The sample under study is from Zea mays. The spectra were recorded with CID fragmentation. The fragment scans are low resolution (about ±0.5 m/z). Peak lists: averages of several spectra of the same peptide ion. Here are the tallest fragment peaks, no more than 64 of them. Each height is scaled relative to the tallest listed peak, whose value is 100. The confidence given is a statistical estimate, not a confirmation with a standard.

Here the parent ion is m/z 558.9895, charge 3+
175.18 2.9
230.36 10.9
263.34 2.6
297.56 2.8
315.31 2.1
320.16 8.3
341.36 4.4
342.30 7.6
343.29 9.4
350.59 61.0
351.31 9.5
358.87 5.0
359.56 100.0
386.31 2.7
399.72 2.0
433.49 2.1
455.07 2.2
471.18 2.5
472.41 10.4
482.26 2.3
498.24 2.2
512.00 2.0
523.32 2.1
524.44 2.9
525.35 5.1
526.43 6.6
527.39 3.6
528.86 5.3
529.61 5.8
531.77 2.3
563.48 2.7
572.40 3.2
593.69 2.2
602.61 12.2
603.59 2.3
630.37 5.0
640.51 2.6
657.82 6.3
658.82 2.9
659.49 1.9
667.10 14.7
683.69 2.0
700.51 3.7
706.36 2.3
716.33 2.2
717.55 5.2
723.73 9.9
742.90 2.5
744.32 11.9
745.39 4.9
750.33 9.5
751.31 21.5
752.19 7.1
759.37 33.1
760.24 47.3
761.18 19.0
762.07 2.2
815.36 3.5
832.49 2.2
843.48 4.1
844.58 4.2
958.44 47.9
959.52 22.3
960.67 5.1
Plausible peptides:
1. (+229.16)-LEGTNVDQGK(+229.16)R	very strong
PTMs: a TMT 6/10/11-plex tag on the N-terminus and a TMT 6/10/11-plex tag on K10
Explained intensity: 45%
Fragment annotation:
mz,ion
175.18,y1
315.31,a1
343.29,b1
359.56,y4^2
472.41,b2
523.32,y7^2
602.61,y9^2
630.37,b4
667.10,y10^2
717.55,y4
744.32,b5
745.39,b5 isotope
751.31,b10^2
832.49,y5
843.48,b6
958.44,b7
959.52,b7 isotope